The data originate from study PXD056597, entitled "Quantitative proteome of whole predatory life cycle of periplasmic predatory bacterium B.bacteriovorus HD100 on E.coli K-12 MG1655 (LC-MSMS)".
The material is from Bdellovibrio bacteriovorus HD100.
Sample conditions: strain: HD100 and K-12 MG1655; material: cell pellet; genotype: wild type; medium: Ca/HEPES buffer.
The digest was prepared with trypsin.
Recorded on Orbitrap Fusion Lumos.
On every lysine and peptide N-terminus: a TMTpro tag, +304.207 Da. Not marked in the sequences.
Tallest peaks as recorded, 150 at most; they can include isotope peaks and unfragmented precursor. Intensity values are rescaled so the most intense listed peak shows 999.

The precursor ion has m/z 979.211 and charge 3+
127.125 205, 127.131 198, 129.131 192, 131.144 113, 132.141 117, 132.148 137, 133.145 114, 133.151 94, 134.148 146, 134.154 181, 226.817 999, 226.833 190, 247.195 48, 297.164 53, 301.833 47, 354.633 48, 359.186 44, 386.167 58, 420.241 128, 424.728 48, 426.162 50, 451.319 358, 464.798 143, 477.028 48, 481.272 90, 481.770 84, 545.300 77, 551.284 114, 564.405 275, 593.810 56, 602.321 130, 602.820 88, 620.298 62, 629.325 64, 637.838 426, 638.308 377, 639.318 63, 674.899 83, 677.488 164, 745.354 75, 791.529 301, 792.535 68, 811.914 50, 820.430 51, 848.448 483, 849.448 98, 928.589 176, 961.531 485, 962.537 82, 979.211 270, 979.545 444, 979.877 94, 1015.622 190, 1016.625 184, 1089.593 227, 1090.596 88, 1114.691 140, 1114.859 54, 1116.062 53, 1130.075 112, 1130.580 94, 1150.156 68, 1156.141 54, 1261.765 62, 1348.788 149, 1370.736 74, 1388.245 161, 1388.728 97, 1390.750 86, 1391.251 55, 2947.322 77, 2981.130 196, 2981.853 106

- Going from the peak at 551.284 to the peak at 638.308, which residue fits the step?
  A difference of 87.024 is observed; it matches serine (S), residue mass 87.032.

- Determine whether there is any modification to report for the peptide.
  Negative.

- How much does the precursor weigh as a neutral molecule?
  With 1.00728 as the proton mass, (m/z − 1.00728) × 3 = 2934.611 Da.

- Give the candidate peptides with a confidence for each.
  DMSPLLQNAEALSFVSHNLLK (99%)

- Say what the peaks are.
  reporter ion (127.13); reporter ion (127.13); reporter ion (129.13); reporter ion (131.14); reporter ion (132.14); reporter ion (132.15); reporter ion (133.15); reporter ion (133.15); reporter ion (134.15); reporter ion (134.15); int. NAEA (386.17); b1 (420.24); y1 (451.32); y5 2+ (464.80); b2 (551.28); y2 (564.41); b3-H2O (620.30); b3 (638.31); b3 isotope (639.32); y9 2+ (674.90); y3 (677.49); y4 (791.53); y4 isotope (792.54); b5 (848.45); b5 isotope (849.45); y5 (928.59); b6 (961.53); b6 isotope (962.54); prec 3+ (979.21); prec 3+ isotope (979.55); prec 3+ 2nd isotope (979.88); y6 (1015.62); y6 isotope (1016.63); b7 (1089.59); b7 isotope (1090.60); y7 (1114.69); b18 2+ (1130.08); b18 2+ isotope (1130.58); y8 (1261.77); y9 (1348.79)

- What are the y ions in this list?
  y1, y2, y3, y4, y5, y6, y7, y8 and y9.

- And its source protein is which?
  Adenine phosphoribosyltransferase (apt, Q6MPK7), residues 22 to 42.

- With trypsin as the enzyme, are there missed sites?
  Zero.

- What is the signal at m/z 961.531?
  You are looking at b6 at m/z 961.531, which corresponds to the first 6 residues (DMSPLL), charge 1+.